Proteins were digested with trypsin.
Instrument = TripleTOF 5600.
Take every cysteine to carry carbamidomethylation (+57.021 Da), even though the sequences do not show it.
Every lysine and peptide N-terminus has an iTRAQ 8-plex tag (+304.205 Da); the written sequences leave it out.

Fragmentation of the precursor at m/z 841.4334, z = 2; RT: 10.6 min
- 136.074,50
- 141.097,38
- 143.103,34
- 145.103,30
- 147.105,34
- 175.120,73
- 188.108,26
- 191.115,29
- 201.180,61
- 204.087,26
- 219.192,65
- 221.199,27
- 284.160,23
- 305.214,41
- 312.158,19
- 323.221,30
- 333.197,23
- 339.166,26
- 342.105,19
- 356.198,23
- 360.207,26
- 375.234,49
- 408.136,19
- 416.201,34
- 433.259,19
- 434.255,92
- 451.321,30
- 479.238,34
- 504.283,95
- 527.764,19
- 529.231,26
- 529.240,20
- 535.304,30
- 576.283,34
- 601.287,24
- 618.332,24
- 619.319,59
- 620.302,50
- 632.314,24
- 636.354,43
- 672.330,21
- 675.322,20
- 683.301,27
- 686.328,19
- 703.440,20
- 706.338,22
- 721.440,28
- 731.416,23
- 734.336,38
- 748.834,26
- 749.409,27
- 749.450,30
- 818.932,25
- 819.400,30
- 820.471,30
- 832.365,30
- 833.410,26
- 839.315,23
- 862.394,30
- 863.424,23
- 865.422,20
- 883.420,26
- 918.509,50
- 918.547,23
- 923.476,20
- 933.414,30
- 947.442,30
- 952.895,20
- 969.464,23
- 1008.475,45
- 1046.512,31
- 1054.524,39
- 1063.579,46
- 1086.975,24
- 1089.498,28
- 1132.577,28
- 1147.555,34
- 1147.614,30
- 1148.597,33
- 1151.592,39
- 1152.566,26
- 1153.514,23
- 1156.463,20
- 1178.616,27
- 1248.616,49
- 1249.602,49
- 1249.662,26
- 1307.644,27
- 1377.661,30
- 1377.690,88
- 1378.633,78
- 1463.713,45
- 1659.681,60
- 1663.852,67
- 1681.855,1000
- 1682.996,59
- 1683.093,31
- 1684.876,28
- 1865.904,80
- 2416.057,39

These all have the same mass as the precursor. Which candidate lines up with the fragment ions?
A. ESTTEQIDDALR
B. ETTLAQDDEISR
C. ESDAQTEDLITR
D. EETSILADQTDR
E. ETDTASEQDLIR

ETTLAQDDEISR, candidate B. Matched b and y ions: 3 for A, 14 for B, 3 for C, 3 for D and 5 for E.

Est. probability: 99%
Ion assignments: 175.120: y1, 305.214: cleaved tag, 375.234: y3, 434.255: b1, 504.283: y4, 535.304: b2, 601.287: y5-H2O, 618.332: b3-H2O, 636.354: b3, 731.416: b4-H2O, 734.336: y6, 820.471: b5, 862.394: y7, 933.414: y8, 1046.512: y9, 1147.555: y10, 1248.616: y11, 1307.644: b9, 1681.855: parent